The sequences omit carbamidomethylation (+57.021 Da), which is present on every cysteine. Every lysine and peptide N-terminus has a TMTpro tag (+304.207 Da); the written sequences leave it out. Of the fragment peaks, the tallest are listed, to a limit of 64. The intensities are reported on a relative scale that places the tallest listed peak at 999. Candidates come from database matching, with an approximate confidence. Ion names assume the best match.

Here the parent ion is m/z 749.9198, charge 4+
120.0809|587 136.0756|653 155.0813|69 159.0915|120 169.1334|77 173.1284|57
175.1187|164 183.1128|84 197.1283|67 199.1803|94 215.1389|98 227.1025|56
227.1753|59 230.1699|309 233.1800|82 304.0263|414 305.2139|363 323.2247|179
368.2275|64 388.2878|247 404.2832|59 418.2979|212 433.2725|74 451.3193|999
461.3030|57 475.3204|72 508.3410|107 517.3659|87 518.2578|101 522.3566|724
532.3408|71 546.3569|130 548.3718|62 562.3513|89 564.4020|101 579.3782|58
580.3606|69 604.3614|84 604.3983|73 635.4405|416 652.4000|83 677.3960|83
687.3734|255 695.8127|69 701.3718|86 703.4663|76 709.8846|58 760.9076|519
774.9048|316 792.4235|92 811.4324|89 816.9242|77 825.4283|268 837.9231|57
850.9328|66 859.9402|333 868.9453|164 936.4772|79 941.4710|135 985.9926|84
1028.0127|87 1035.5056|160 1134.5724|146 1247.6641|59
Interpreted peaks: 451.32 -> y1 +K, 522.36 -> y2 +A, 635.44 -> y3 +L, 433.27 -> b1 +Q, 546.36 -> b2 +L, 677.40 -> b3 +M, 792.42 -> b4 +D, 1035.51 -> b6 +NE, 1134.57 -> b7 +V, 1247.66 -> b8 +L, 508.34 -> y7-18(2+), 120.08 -> imm F, 136.08 -> imm Y, 305.21 -> whole tag
Top candidate: QLMDNEVLM[+15.9949]AFTSYATIILAK
ID confidence: 90%
Alternative assignments: none in contention
Mods: oxidation on M9
Cleavages seen: 10 of 20
Species: Rattus norvegicus

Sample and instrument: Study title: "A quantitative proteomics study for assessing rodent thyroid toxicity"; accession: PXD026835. The origin of the sample is Rattus norvegicus. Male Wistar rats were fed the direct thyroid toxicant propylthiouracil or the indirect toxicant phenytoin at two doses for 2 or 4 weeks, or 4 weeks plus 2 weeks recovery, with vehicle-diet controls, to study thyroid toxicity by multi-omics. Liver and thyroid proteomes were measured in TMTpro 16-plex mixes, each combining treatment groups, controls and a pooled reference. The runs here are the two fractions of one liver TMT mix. Conditions of this sample: strain: Wistar (RjHan:WI), male; material: liver; fraction: 2. Peptides were produced with trypsin as the protease. Setup: Q Exactive HF, HCD.